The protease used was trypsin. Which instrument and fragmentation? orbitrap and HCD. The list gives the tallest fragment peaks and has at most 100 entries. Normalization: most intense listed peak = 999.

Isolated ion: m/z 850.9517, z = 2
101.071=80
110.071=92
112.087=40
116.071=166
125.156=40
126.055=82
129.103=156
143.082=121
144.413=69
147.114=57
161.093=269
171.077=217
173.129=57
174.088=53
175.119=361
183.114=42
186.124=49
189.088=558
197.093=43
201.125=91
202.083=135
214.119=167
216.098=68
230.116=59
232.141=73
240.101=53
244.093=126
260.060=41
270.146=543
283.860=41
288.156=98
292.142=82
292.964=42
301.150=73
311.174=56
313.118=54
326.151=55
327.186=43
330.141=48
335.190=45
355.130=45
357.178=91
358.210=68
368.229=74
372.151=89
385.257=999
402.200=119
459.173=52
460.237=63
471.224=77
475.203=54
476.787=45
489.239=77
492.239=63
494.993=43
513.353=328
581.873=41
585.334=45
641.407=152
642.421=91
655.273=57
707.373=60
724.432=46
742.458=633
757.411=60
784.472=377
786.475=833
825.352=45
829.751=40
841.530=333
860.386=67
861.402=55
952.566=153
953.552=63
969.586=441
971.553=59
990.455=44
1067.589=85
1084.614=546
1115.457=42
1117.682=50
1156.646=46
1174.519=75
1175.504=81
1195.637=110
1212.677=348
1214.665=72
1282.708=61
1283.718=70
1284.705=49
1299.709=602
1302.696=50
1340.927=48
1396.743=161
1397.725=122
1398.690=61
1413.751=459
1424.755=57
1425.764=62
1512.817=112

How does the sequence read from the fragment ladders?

Charge 2+ and m/z 850.9517 put the neutral mass of the precursor at 1699.889 Da.

Starting from water plus a proton (19.018), the y series reads from the C-terminus:
y1 175.119: +156.101 = R
y3 385.257: +210.138 = a gap consistent with L/I + P
y4 513.353: +128.096 = K
y5 641.407: +128.054 = Q
y6 742.458: +101.051 = T
y7 841.530: +99.072 = V
y8 969.586: +128.056 = Q
y9 1084.614: +115.028 = D
y10 1212.677: +128.063 = Q
y11 1299.709: +87.032 = S
y12 1413.751: +114.042 = N
y13 1512.817: +99.066 = V
Remaining mass between the last y ion and MH+: 188.08 = a gap consistent with G + M, or S + T

b-ion series, N-terminus onward, starting at 1.007 (a proton):
b2 189.088: +188.081 = a gap consistent with G + M, or S + T
b3 288.156: +99.068 = V
b4 402.200: +114.044 = N
b(n) 860.386: +458.186 = a gap, left open

Sequence with mass gaps: [gap 188.081]VNSQDQVTQK[gap 210.138]R.

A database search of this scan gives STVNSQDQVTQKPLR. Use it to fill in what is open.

188.081: ST, 188.080 by calculation
210.138: PL, 210.137 by calculation
The peptide's calculated mass is 1699.885 Da.

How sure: almost certain, 99%
Fragment matches: y1 175.119, y3 385.257, y4 513.353, y5 641.407, y6 742.458, y7 841.530, y8 969.586, y9 1084.614, y10 1212.677, y11 1299.709, y12 1413.751, y12++ 707.373, y13 1512.817, b2 189.088, b3 288.156, b4 402.200, b8 860.386, y3-NH3 368.229, y8-NH3 952.566, y8-NH3++ 476.787, y9-NH3 1067.589, y10-NH3 1195.637, b2-H2O 171.077, b3-H2O 270.146, b5-H2O 471.224, a2 161.093, int. TV-CO 173.129, int. NS-CO 174.088, int. TV-H2O 183.114, int. VN-CO 186.124, int. TV 201.125, int. NS 202.083, int. VN 214.119, int. SQ 216.098, int. TQ 230.116, int. QD 244.093, int. VNS 301.150, int. NSQ 330.141, int. TQK 358.210, int. QDQ 372.151, Q immonium 101.071, R-NH3 immonium 112.087